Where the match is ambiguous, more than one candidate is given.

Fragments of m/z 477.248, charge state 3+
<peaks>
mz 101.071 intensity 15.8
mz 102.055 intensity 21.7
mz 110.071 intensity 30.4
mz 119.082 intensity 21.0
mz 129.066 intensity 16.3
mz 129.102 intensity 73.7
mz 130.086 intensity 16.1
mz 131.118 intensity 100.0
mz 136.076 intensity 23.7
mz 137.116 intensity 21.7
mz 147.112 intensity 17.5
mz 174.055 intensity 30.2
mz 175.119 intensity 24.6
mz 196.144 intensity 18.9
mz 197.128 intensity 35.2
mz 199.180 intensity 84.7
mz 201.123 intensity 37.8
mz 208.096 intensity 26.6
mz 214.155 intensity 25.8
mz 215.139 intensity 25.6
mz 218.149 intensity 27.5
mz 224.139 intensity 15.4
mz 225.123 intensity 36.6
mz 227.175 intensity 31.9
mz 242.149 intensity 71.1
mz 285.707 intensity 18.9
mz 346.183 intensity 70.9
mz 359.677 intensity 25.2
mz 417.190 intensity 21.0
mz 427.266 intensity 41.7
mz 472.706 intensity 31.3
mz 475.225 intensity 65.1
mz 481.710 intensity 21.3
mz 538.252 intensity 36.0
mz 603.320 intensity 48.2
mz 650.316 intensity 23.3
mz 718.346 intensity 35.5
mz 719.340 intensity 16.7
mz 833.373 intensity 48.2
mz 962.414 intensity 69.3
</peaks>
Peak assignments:
Q immonium 101.07
E immonium 102.06
y1 175.12
internal LL-CO 199.18
a2 214.16
b2-H2O 224.14
b2-NH3 225.12
internal LL 227.18
b2 242.15
y5++ 359.68
y6++ 417.19
y7-H2O++ 472.71
y3 475.23
y7++ 481.71
y8++ 538.25
y4 603.32
y10-NH3++ 650.32
y5 718.35
y6 833.37
y7 962.41
Ranked matches: {"LQLLEDDKE(+57.02)NR": 0.40, "something else": 0.60}
Neutral mass: 1428.722 Da

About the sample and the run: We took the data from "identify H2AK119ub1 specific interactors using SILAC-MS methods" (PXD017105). Species sampled: Homo sapiens. Sample details: strain: HEK293T; material: nuclear extract pull-down; extract: mononucleosome pull-down, in-gel digest; bait: H2AK119ub1 mononucleosome and unmodified H2A mononucleosome mixed. Digested with trypsin. The instrument in this experiment was Q Exactive; ions were fragmented by HCD.